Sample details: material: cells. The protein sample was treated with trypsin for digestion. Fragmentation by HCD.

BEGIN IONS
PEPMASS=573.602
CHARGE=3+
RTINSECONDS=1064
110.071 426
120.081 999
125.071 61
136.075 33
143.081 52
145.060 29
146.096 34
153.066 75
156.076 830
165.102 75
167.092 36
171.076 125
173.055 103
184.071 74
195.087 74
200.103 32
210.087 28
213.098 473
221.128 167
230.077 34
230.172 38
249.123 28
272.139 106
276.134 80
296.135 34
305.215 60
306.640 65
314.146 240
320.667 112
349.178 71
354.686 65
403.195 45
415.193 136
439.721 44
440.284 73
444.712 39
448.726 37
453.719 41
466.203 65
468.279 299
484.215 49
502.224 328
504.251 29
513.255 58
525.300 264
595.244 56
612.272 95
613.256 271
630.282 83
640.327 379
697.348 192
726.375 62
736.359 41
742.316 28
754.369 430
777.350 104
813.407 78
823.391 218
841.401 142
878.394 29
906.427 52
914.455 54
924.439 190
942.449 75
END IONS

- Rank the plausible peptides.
  [+304.2071]-YGDGGSTFQSTTGH (confidence 99%)

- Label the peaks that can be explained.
  110.071 -> imm. H | 120.081 -> imm. F | 136.075 -> imm. Y | 145.060 -> int(GS) | 156.076 -> y1 | 173.055 -> int(GD) | 195.087 -> y2-H2O | 213.098 -> y2 | 221.128 -> int(TF-CO) | 230.077 -> int(GDG) | 249.123 -> int(TF) | 276.134 -> int(FQ) | 296.135 -> y3-H2O | 305.215 -> cleaved tag | 306.640 -> y6-H2O(2+) | 314.146 -> y3 | 415.193 -> y4 | 440.284 -> a1 | 468.279 -> b1 | 484.215 -> y5-H2O | 502.224 -> y5 | 525.300 -> b2 | 612.272 -> y6-H2O | 613.256 -> y6-NH3 | 630.282 -> y6 | 640.327 -> b3 | 697.348 -> b4 | 726.375 -> a5 | 736.359 -> b5-H2O | 754.369 -> b5 | 777.350 -> y7 | 813.407 -> a6 | 823.391 -> b6-H2O | 841.401 -> b6 | 878.394 -> y8 | 914.455 -> a7 | 924.439 -> b7-H2O | 942.449 -> b7

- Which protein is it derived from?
  Heterogeneous nuclear ribonucleoprotein H (HNRNPH1, P31943), residues 276 to 289.

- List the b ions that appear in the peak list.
  b1, b2, b3, b4, b5, b6 and b7.

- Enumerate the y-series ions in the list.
  y1, y2, y3, y4, y5, y6, y7 and y8.

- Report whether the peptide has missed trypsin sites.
  Missed sites: 0.